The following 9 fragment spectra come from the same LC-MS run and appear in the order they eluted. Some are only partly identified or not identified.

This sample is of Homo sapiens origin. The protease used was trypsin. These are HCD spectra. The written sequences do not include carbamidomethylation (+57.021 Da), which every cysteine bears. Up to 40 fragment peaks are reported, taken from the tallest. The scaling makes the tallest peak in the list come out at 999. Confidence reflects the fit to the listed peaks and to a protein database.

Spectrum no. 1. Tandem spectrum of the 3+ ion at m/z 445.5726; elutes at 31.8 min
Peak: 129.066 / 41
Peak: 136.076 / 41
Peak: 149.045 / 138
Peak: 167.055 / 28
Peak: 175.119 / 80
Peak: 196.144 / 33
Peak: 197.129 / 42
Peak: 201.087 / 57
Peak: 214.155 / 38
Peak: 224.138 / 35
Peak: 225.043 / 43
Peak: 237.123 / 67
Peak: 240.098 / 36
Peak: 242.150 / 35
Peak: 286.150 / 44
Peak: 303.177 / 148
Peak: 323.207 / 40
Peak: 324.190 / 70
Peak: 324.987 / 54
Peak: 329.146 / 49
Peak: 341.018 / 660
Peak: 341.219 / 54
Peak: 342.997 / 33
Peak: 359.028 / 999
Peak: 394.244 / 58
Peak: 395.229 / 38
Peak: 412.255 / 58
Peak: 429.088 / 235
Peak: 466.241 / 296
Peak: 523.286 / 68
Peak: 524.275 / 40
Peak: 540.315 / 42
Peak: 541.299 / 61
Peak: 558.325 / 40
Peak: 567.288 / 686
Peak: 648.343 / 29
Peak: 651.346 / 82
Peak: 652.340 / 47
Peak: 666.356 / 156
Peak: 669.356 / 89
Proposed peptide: QLVAEQVTYQR
Match confidence: secure, 99%
What each peak is: 136.076 immonium Y; 175.119 y1; 201.087 internal AE; 214.155 a2; 224.138 b2-H2O; 242.150 b2; 286.150 y2-NH3; 303.177 y2; 323.207 b3-H2O; 324.190 b3-NH3; 329.146 internal AEQ; 341.219 b3; 394.244 b4-H2O; 395.229 b4-NH3; 412.255 b4; 466.241 y3; 523.286 b5-H2O; 524.275 b5-NH3; 541.299 b5; 567.288 y4; 648.343 y5-H2O; 651.346 b6-H2O; 666.356 y5; 669.356 b6

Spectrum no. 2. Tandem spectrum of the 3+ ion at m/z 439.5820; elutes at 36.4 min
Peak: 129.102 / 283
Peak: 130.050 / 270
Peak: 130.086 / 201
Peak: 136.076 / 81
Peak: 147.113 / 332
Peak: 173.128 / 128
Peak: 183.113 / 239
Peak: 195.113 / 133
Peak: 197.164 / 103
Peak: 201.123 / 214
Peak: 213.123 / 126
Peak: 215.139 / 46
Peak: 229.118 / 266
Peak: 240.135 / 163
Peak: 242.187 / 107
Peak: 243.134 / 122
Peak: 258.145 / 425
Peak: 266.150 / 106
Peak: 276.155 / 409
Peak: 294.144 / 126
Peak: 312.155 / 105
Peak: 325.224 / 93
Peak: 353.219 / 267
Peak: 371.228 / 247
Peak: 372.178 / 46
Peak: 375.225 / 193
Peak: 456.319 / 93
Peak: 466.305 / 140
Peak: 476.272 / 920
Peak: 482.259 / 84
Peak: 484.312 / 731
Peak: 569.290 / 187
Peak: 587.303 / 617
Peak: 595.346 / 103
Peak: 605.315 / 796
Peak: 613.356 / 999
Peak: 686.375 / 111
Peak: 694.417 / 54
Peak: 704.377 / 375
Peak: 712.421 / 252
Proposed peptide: KLELEVETVEK
Match confidence: secure, 99%
What each peak is: 129.102 y1-H2O; 130.086 y1-NH3; 147.113 y1; 173.128 internal TV-CO; 183.113 internal TV-H2O; 201.123 internal TV; 215.139 internal LE-CO; 229.118 internal EV; 242.187 b2; 243.134 internal LE; 258.145 y2-H2O; 276.155 y2; 353.219 b3-H2O; 371.228 b3; 372.178 internal ELE; 375.225 y3; 456.319 a4; 466.305 b4-H2O; 476.272 y4; 484.312 b4; 587.303 y5-H2O; 595.346 b5-H2O; 605.315 y5; 613.356 b5; 686.375 y6-H2O; 694.417 b6-H2O; 704.377 y6; 712.421 b6

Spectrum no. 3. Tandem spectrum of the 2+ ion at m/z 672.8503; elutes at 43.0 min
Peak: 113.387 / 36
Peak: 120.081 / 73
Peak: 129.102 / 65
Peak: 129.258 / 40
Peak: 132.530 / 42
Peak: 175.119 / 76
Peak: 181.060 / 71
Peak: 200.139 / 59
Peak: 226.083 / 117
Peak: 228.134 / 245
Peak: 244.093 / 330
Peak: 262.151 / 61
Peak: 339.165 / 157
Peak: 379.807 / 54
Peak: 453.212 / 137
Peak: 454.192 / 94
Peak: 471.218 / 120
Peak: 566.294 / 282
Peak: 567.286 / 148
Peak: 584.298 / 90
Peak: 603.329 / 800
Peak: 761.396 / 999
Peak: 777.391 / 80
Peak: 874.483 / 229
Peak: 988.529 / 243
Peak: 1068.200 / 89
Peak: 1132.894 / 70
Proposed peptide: Q[Deamidated]NINLSAPIMSR
Match confidence: favoured, 65%
Other possibilities: QN[Deamidated]INLSAPIMSR, outside chance, 35%
The peaks do not settle the modification site.
What each peak is (top candidate): 175.119 y1; 200.139 internal NI-CO; 226.083 b2-H2O; 228.134 internal NI; 244.093 b2; 262.151 y2; 339.165 b3-H2O; 453.212 b4-H2O; 454.192 b4-NH3; 471.218 b4; 566.294 b5-H2O; 584.298 b5; 603.329 y5; 761.396 y7; 874.483 y8; 988.529 y9

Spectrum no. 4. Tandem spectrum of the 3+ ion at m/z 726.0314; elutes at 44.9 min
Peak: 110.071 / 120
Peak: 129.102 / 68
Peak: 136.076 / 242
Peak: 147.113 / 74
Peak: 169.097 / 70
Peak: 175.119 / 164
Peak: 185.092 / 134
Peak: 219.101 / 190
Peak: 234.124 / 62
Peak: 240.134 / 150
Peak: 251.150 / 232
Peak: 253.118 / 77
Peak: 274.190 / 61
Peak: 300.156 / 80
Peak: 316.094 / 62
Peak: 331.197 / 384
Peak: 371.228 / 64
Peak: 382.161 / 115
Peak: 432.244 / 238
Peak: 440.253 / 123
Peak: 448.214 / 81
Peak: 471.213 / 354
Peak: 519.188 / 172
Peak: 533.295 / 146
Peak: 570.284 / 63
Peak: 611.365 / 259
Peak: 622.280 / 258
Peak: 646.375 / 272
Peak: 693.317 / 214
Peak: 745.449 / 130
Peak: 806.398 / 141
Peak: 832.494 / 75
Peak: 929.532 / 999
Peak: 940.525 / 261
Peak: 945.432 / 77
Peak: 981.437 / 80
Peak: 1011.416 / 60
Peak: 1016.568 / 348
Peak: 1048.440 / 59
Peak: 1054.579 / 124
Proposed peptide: DSMNATSTPAALSPSVLTTPSK
Match confidence: probable, 90%
What each peak is: 129.102 y1-H2O; 147.113 y1; 169.097 internal PA; 185.092 internal SP; 240.134 internal PAA; 300.156 internal TTP; 316.094 b3-H2O; 331.197 y3; 432.244 y4; 440.253 internal PAALS; 519.188 b5; 533.295 y5; 646.375 y6; 745.449 y7; 929.532 y9; 1016.568 y10

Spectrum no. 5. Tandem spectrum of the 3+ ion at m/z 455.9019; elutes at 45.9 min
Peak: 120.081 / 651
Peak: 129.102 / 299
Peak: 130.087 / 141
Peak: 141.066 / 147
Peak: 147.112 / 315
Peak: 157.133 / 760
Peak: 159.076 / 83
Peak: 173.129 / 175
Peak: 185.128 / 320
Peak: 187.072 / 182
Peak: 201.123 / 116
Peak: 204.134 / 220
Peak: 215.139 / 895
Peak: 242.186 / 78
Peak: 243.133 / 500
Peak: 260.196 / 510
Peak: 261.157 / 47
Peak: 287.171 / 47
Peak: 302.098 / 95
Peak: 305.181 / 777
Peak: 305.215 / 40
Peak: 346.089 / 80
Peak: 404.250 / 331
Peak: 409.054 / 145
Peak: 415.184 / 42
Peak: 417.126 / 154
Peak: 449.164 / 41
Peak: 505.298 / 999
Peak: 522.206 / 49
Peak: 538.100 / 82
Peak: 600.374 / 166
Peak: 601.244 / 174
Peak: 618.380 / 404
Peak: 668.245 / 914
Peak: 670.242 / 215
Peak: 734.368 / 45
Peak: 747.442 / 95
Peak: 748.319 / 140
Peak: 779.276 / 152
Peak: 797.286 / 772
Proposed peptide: ALADDDFLTVTGK
Match confidence: secure, 99%
What each peak is: 120.081 immonium F; 129.102 y1-H2O; 130.087 y1-NH3; 141.066 internal TG-H2O; 147.112 y1; 157.133 a2; 159.076 internal TG; 173.129 internal TV-CO; 185.128 b2; 187.072 internal AD; 201.123 internal TV; 204.134 y2; 215.139 internal LT; 261.157 internal FL; 287.171 y3-H2O; 302.098 internal ADD; 305.181 y3; 346.089 internal DDD; 404.250 y4; 415.184 internal LADD; 417.126 internal ADDD; 505.298 y5; 600.374 y6-H2O; 601.244 b6; 618.380 y6; 747.442 y7-H2O; 748.319 b7

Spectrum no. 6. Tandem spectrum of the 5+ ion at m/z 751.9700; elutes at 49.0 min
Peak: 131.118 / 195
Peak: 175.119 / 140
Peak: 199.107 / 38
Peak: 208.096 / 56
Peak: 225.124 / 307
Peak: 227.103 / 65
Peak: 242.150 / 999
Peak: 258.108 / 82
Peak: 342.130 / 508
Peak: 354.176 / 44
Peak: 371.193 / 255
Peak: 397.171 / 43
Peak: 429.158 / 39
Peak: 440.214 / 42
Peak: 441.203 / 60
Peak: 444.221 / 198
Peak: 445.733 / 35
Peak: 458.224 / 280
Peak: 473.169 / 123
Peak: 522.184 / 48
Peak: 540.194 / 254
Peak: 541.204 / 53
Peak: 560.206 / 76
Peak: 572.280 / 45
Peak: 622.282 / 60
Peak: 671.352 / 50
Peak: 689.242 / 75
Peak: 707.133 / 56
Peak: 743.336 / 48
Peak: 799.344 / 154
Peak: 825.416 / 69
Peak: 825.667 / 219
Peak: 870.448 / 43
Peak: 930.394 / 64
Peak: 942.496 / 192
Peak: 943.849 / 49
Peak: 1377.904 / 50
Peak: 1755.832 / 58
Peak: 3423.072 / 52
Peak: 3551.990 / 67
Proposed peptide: LQESPEDMPAGQTPHTVILFAHN[Deamidated]DLVDKVQPGDR
Match confidence: uncertain, 50%
Other possibilities: LQESPEDMPAGQ[Deamidated]TPHTVILFAHNDLVDKVQPGDR, outside chance, 30%; LQESPEDMPAGQTPHTVILFAHNDLVDKVQPGDR at M+1, outside chance, 5%
What each peak is (top candidate): 175.119 y1; 199.107 internal TP; 225.124 b2-NH3; 227.103 internal PE; 242.150 b2; 258.108 internal QE; 342.130 internal PED; 354.176 internal PAGQ; 371.193 b3; 440.214 b4-H2O; 441.203 b4-NH3; 444.221 y4; 458.224 b4; 473.169 internal PEDM; 572.280 y5; 671.352 y6; 799.344 b7; 930.394 b8

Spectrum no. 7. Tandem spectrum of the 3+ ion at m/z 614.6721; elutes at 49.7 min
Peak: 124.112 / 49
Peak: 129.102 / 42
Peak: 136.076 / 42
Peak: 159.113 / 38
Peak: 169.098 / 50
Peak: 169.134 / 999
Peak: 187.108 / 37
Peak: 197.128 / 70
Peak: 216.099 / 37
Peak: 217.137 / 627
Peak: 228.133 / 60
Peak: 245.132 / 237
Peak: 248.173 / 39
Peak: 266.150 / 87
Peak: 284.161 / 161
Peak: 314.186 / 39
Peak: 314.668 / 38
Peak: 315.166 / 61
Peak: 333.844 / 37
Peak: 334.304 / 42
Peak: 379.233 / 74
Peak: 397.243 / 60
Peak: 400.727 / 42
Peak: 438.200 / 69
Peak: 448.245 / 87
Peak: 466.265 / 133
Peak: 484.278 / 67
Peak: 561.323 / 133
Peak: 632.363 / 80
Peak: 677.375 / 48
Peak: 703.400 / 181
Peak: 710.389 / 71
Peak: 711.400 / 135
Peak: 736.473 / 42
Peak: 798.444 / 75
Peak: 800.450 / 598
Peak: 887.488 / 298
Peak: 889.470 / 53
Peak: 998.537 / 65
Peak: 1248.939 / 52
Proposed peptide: LMPVSLSVQSPAALTAEK
Match confidence: probable, 90%
What each peak is: 129.102 y1-H2O; 159.113 internal VS-CO; 169.098 internal PA; 169.134 internal PV-CO; 187.108 internal VS; 197.128 internal PV; 216.099 internal QS; 217.137 a2; 228.133 internal VQ; 245.132 b2; 266.150 internal PVS-H2O; 284.161 internal PVS; 314.186 a3; 315.166 internal SVQ; 397.243 internal PVSL; 400.727 y8++; 448.245 y4; 484.278 internal PVSLS; 561.323 y5; 632.363 y6; 703.400 y7; 710.389 b7-H2O; 800.450 y8; 887.488 y9

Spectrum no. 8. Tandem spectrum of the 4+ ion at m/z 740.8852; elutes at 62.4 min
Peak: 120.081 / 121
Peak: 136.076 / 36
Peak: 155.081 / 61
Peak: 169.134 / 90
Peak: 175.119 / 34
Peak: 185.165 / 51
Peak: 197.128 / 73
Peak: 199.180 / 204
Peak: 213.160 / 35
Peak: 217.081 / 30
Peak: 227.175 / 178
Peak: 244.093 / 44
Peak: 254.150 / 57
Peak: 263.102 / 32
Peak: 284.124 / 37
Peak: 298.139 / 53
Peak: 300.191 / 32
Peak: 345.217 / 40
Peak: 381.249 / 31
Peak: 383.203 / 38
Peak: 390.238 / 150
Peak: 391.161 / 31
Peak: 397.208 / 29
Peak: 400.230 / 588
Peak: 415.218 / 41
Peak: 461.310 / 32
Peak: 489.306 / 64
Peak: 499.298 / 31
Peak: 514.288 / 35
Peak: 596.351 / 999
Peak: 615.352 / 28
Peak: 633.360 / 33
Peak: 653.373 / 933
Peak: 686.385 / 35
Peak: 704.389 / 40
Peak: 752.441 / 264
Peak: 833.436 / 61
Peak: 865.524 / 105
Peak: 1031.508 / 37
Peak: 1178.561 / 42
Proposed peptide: IIYVGSAESEEFDQILDSVLVGPVPAGR
Match confidence: secure, 99%
What each peak is: 120.081 immonium F; 136.076 immonium Y; 155.081 internal GP; 169.134 internal PV-CO; 175.119 y1; 185.165 internal VL-CO; 197.128 internal PV; 199.180 a2; 213.160 internal VL; 217.081 internal ES; 227.175 b2; 244.093 internal DQ; 254.150 internal VGP; 263.102 internal FD; 300.191 internal SVL; 383.203 y4-NH3; 390.238 b3; 391.161 internal FDQ; 400.230 y4; 415.218 internal LDSV; 461.310 a4; 489.306 b4; 499.298 y5; 596.351 y6; 615.352 b6-H2O; 633.360 b6; 653.373 y7; 686.385 b7-H2O; 752.441 y8; 833.436 b8; 865.524 y9; 1031.508 b10-H2O; 1178.561 b11

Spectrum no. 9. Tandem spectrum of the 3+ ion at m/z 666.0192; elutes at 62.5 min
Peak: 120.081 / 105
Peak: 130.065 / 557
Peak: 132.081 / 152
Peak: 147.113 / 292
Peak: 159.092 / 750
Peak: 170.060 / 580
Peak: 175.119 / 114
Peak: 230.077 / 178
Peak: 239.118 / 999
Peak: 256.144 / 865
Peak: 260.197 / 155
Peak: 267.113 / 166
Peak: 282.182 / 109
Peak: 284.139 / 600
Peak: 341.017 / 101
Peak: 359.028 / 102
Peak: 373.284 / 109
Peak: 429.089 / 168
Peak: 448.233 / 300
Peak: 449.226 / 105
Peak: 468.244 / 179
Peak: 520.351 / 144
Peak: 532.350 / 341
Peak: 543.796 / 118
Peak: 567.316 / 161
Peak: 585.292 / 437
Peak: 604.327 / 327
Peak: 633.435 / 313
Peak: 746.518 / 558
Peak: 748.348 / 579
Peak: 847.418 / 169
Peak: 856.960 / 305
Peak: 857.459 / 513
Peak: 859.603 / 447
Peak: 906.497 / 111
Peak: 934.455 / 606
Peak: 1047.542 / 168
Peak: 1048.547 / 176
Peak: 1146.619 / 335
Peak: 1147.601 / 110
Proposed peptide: WPPGLAEVVLSVYHSWR
Match confidence: secure, 99%
What each peak is: 159.092 immonium W; 175.119 y1; 256.144 a2; 284.139 b2; 448.233 y3; 468.244 internal PGLAE; 567.316 internal PGLAEV; 585.292 y4; 604.327 b6-H2O; 748.348 y5; 847.418 y6; 856.960 y15++; 857.459 y15++ iso1; 934.455 y7; 1047.542 y8; 1048.547 y8 iso1; 1146.619 y9
Likely co-fragmented peptide: DNNELLLFILK (2+, m/z 666.38): 147.113 y1; 230.077 b2; 260.197 y2; 373.284 y3; 520.351 y4; 633.435 y5; 746.518 y6; 859.603 y7